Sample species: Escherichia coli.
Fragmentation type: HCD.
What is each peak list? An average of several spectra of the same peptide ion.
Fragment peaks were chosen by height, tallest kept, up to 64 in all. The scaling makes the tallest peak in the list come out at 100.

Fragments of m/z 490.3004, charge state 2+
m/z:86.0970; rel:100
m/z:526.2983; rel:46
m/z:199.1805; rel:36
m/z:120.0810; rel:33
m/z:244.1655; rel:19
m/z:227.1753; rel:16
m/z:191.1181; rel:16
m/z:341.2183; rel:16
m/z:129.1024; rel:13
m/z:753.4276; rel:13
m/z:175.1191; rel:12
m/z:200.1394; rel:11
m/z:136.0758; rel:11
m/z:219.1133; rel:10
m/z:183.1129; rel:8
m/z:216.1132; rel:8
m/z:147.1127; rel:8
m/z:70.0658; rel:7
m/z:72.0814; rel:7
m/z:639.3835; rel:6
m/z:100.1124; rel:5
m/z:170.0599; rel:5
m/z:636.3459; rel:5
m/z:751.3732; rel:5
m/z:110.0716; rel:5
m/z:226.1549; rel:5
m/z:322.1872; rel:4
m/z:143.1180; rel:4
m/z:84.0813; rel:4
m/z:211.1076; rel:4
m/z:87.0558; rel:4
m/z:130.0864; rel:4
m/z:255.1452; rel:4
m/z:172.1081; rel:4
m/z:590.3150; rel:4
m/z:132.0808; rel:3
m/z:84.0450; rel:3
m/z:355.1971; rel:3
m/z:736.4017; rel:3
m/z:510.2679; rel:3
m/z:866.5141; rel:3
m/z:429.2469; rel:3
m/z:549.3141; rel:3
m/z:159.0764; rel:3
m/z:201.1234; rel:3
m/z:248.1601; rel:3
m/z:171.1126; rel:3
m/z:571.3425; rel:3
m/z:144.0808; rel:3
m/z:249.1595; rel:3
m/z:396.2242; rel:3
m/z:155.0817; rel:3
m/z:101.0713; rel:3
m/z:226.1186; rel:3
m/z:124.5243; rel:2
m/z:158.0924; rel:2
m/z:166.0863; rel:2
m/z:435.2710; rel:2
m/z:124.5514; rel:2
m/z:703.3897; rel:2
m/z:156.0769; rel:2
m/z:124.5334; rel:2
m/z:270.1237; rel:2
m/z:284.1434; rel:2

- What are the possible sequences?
  ILNLPGQPK (confidence 0.99)

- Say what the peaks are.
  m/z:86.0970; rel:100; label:immonium L/I
m/z:526.2983; rel:46; label:y5
m/z:199.1805; rel:36; label:a2
m/z:120.0810; rel:33; label:unassigned
m/z:244.1655; rel:19; label:y2
m/z:227.1753; rel:16; label:b2
m/z:191.1181; rel:16; label:unassigned
m/z:341.2183; rel:16; label:b3
m/z:129.1024; rel:13; label:y1-H2O
m/z:753.4276; rel:13; label:y7
m/z:175.1191; rel:12; label:unassigned
m/z:200.1394; rel:11; label:unassigned
m/z:136.0758; rel:11; label:unassigned
m/z:219.1133; rel:10; label:unassigned
m/z:183.1129; rel:8; label:unassigned
m/z:216.1132; rel:8; label:unassigned
m/z:147.1127; rel:8; label:y1
m/z:70.0658; rel:7; label:immonium P
m/z:72.0814; rel:7; label:unassigned
m/z:639.3835; rel:6; label:y6
m/z:100.1124; rel:5; label:unassigned
m/z:170.0599; rel:5; label:unassigned
m/z:636.3459; rel:5; label:unassigned
m/z:751.3732; rel:5; label:unassigned
m/z:110.0716; rel:5; label:unassigned
m/z:226.1549; rel:5; label:y2-H2O
m/z:322.1872; rel:4; label:unassigned
m/z:143.1180; rel:4; label:unassigned
m/z:84.0813; rel:4; label:immonium K-NH3
m/z:211.1076; rel:4; label:unassigned
m/z:87.0558; rel:4; label:immonium N
m/z:130.0864; rel:4; label:y1-NH3
m/z:255.1452; rel:4; label:unassigned
m/z:172.1081; rel:4; label:unassigned
m/z:590.3150; rel:4; label:unassigned
m/z:132.0808; rel:3; label:unassigned
m/z:84.0450; rel:3; label:immonium Q-NH3
m/z:355.1971; rel:3; label:y3-NH3
m/z:736.4017; rel:3; label:y7-NH3
m/z:510.2679; rel:3; label:unassigned
m/z:866.5141; rel:3; label:y8
m/z:429.2469; rel:3; label:y4
m/z:549.3141; rel:3; label:unassigned
m/z:159.0764; rel:3; label:unassigned
m/z:201.1234; rel:3; label:unassigned
m/z:248.1601; rel:3; label:unassigned
m/z:171.1126; rel:3; label:unassigned
m/z:571.3425; rel:3; label:unassigned
m/z:144.0808; rel:3; label:unassigned
m/z:249.1595; rel:3; label:unassigned
m/z:396.2242; rel:3; label:internal LPGQ
m/z:155.0817; rel:3; label:internal PG
m/z:101.0713; rel:3; label:immonium Q
m/z:226.1186; rel:3; label:internal QP
m/z:124.5243; rel:2; label:unassigned
m/z:158.0924; rel:2; label:unassigned
m/z:166.0863; rel:2; label:unassigned
m/z:435.2710; rel:2; label:unassigned
m/z:124.5514; rel:2; label:unassigned
m/z:703.3897; rel:2; label:unassigned
m/z:156.0769; rel:2; label:unassigned
m/z:124.5334; rel:2; label:unassigned
m/z:270.1237; rel:2; label:unassigned
m/z:284.1434; rel:2; label:unassigned

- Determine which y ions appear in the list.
  y1, y2, y4, y5, y6, y7 and y8.